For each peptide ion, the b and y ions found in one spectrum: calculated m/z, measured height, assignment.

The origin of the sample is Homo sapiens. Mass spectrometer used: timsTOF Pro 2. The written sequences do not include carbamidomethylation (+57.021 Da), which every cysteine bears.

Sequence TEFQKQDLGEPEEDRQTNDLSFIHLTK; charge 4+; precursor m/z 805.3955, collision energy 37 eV
(231.0975 64) = b_2
(506.2245 37) = b_4
(611.3875 55) = y_5
(637.3066 84) = b_11^2
(762.3781 71) = b_6
(877.4050 26) = b_7
(908.9630 47) = y_15^2
(973.4843 100) = y_16^2
(990.4891 62) = b_8
(1022.0107 25) = y_17^2
(1047.5105 46) = b_9
(1131.0012 25) = b_19^2
(1171.5848 24) = y_20^2
(1176.5531 11) = b_10

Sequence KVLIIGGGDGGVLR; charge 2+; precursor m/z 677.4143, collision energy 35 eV
(341.2547 31) = b_3
(454.3388 36) = b_4
(501.3144 100) = y_5
(567.4229 34) = b_5
(624.4443 7) = b_6
(673.3628 28) = y_7
(681.4658 27) = b_7
(730.3842 31) = y_8
(787.4057 87) = y_9
(853.5142 9) = b_9
(900.4897 98) = y_10
(1013.5738 28) = y_11
(1126.6578 48) = y_12
(1179.7096 7) = b_13
(1225.7263 25) = y_13

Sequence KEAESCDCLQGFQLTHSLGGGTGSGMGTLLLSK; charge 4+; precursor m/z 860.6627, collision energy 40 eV
(234.1448 35) = y_2
(258.1448 29) = b_2
(329.1819 43) = b_3
(347.2289 35) = y_3
(410.6607 10) = b_7^2
(431.7570 18) = y_8^2
(458.2245 37) = b_4
(460.3130 29) = y_4
(490.6761 74) = b_8^2
(532.2944 25) = y_11^2
(545.2566 11) = b_5
(547.2181 45) = b_9^2
(573.3970 60) = y_5
(582.8183 27) = y_12^2
(611.2474 25) = b_10^2
(639.7581 41) = b_11^2
(668.3505 62) = y_15^2
(674.4447 68) = y_6
(705.2872 62) = b_6
(713.2923 44) = b_12^2
(731.4662 100) = y_7
(820.3141 31) = b_7
(862.5067 39) = y_8
(919.5281 41) = y_9
(980.3448 43) = b_8
(996.4329 42) = b_17^2
(1006.5601 9) = y_10
(1052.9750 11) = b_18^2
(1063.5817 63) = y_11
(1081.4857 65) = b_19^2
(1081.5674 21) = y_22^2
(1093.4288 38) = b_9
(1109.9965 45) = b_20^2
(1110.0781 33) = y_23^2
(1138.5072 11) = b_21^2
(1164.6293 27) = y_12
(1189.0310 32) = b_22^2
(1217.5417 32) = b_23^2
(1221.4874 9) = b_10
(1261.0577 29) = b_24^2
(1278.5089 23) = b_11
(1289.5685 19) = b_25^2
(1335.6937 34) = y_15
(1355.0887 18) = b_26^2
(1425.5773 8) = b_12
(1553.6359 18) = b_13
(1666.7200 22) = b_14

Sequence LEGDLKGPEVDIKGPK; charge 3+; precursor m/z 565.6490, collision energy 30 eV
(215.1446 50) = y_4^2
(301.1870 22) = y_3
(415.1823 19) = b_4
(429.2820 100) = y_4
(491.7820 10) = y_9^2
(520.2928 49) = y_10^2
(542.3661 20) = y_5
(584.3402 72) = y_11^2
(640.8823 40) = y_12^2
(657.3930 32) = y_6
(698.3958 41) = y_13^2
(726.9065 47) = y_14^2
(756.4614 20) = y_7
(791.4278 39) = y_15^2
(885.5040 23) = y_8
(982.5568 9) = y_9
(1039.5782 38) = y_10
(1153.5735 9) = b_11
(1167.6732 9) = y_11

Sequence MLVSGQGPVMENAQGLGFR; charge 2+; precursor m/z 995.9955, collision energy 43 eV
(322.1874 39) = y_2
(344.2002 31) = b_3
(379.2088 39) = y_3
(431.2323 29) = b_4
(488.2537 12) = b_5
(492.2929 18) = y_4
(549.3143 100) = y_5
(616.3123 13) = b_6
(673.3338 71) = b_7
(677.3729 35) = y_6
(748.4100 12) = y_7
(862.4530 46) = y_8
(869.4550 66) = b_9
(991.4955 89) = y_9
(1122.5360 13) = y_10
(1129.5381 41) = b_11
(1314.6180 56) = b_13
(1318.6572 51) = y_12
(1375.6787 58) = y_13
(1560.7588 12) = y_15
(1647.7908 12) = y_16

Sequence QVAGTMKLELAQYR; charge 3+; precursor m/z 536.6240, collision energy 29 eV
(338.1823 11) = y_2
(466.2408 45) = y_3
(510.7955 23) = y_8^2
(536.2970 86) = b_10^2
(537.2780 50) = y_4
(650.3621 57) = y_5
(655.3503 26) = y_11^2
(690.8688 74) = y_12^2
(716.3760 56) = b_7
(740.4030 42) = y_13^2
(779.4046 58) = y_6
(892.4887 100) = y_7
(1020.5837 21) = y_8

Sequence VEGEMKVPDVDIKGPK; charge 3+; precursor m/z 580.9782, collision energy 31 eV
(301.1870 59) = y_3
(378.7343 10) = y_7^2
(415.1823 19) = b_4
(429.2820 43) = y_4
(484.7742 30) = y_9^2
(534.3084 35) = y_10^2
(542.3661 100) = y_5
(546.2228 22) = b_5
(598.3559 23) = y_11^2
(657.3930 33) = y_6
(674.3178 58) = b_6
(756.4614 68) = y_7
(756.9081 31) = y_14^2
(773.3862 16) = b_7
(821.4294 23) = y_15^2
(871.4883 32) = y_8
(968.5411 73) = y_9
(985.4659 23) = b_9
(1067.6095 76) = y_10
(1195.7045 26) = y_11
(1199.5613 17) = b_11

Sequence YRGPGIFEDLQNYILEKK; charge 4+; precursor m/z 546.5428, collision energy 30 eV
(377.1932 13) = b_3
(404.2504 39) = y_3
(454.2660 38) = y_7^2
(517.3344 34) = y_4
(531.2674 100) = b_5
(574.8373 97) = y_9^2
(630.4185 47) = y_5
(632.3508 13) = y_10^2
(644.3515 69) = b_6
(770.4063 27) = y_12^2
(791.4199 78) = b_7
(793.4818 49) = y_6
(907.5247 66) = y_7
(1035.5834 65) = y_8
(1148.5735 34) = b_10
(1148.6674 29) = y_9

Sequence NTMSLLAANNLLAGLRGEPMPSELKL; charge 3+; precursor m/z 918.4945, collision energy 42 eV
(216.0979 27) = b_2
(260.1969 43) = y_2
(347.1384 21) = b_3
(373.2809 40) = y_3
(434.1704 24) = b_4
(502.3235 10) = y_4
(547.2545 19) = b_5
(628.8370 22) = y_11^2
(660.3385 57) = b_6
(685.3790 36) = y_12^2
(686.4083 68) = y_6
(713.8898 24) = y_13^2
(731.3756 10) = b_7
(749.4083 30) = y_14^2
(805.9504 42) = y_15^2
(817.4488 23) = y_7
(914.5016 9) = y_8
(919.5139 52) = y_17^2
(920.4909 56) = b_18^2
(976.5353 100) = y_18^2
(1012.0539 75) = y_19^2
(1047.5724 87) = y_20^2
(1083.0640 31) = b_21^2
(1100.5657 21) = y_10
(1104.1145 72) = y_21^2
(1126.5800 21) = b_22^2
(1160.6565 22) = y_22^2
(1204.1725 74) = y_23^2
(1256.6667 30) = y_11
(1269.6927 21) = y_24^2
(1320.2166 44) = y_25^2
(1426.7722 9) = y_13
(1497.8093 22) = y_14
(1610.8934 21) = y_15